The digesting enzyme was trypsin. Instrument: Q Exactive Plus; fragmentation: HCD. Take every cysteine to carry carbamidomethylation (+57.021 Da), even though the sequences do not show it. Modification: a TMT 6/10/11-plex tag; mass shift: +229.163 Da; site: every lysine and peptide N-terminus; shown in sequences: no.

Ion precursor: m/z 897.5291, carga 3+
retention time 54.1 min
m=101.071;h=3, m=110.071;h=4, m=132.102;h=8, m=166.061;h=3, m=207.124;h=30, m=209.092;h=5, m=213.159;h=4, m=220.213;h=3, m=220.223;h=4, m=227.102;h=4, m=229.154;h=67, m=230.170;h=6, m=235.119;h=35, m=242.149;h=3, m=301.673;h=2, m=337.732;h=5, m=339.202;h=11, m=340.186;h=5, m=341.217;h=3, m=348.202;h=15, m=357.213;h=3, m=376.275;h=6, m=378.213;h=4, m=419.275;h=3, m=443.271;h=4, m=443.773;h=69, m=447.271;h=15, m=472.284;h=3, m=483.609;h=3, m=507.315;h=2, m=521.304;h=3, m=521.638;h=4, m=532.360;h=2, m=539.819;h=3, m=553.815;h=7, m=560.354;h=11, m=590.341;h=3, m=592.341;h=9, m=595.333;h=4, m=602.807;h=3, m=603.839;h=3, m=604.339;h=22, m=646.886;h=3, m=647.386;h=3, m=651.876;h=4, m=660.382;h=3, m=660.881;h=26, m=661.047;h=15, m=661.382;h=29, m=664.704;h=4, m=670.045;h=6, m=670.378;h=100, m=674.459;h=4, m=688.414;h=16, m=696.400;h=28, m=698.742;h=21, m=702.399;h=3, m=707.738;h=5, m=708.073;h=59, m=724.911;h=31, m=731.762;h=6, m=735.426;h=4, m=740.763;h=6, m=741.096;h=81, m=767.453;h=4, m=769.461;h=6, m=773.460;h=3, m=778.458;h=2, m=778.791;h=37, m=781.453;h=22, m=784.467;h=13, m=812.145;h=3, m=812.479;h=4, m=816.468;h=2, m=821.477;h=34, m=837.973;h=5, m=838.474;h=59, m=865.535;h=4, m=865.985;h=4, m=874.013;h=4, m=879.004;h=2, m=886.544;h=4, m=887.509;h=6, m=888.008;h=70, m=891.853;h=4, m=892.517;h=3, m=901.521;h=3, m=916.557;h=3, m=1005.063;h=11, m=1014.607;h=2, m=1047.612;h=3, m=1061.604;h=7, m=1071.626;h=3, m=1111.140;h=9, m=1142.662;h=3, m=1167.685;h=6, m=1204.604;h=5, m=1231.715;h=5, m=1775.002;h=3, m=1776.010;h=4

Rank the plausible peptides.
SKPDGYTIAGINVPHIVLQPL (99%)

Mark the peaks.
imm(Q) 101.071; imm(H) 110.071; y1 132.102; int PH-CO 207.124; int IV 213.159; y2 229.154; whole tag 230.170; int PH 235.119; int LQ 242.149; b2^2 337.732; y3-H2O 339.202; y3-NH3 340.186; int VLQ 341.217; int PHI 348.202; y3 357.213; b4^2 443.773; int VPHI 447.271; b5^2 472.284; b6^2 553.815; int PHIVL 560.354; b7-H2O^2 595.333; b7^2 604.339; b8-H2O^2 651.876; b8^2 660.881; b8^2 M+1 661.382; b2 674.459; int PHIVLQ 688.414; b9^2 696.400; b10^2 724.911; b11^2 781.453; y15-NH3^2 784.467; b12^2 838.474; b13-H2O^2 879.004; b4 886.544; b13^2 888.008; precursor-NH3^3 891.853; y8 916.557; b15^2 1005.063; b16^2 1061.604; b17^2 1111.140; b18^2 1167.685; b19^2 1231.715; b13 1775.002; b13 M+1 1776.010

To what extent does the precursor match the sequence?
Since the calculated m/z is 897.5264, the error works out to +3.0 ppm.

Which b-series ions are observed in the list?
b2, b4, b5, b6, b7, b8, b9, b10, b11, b12, b13, b15, b16, b17, b18 and b19.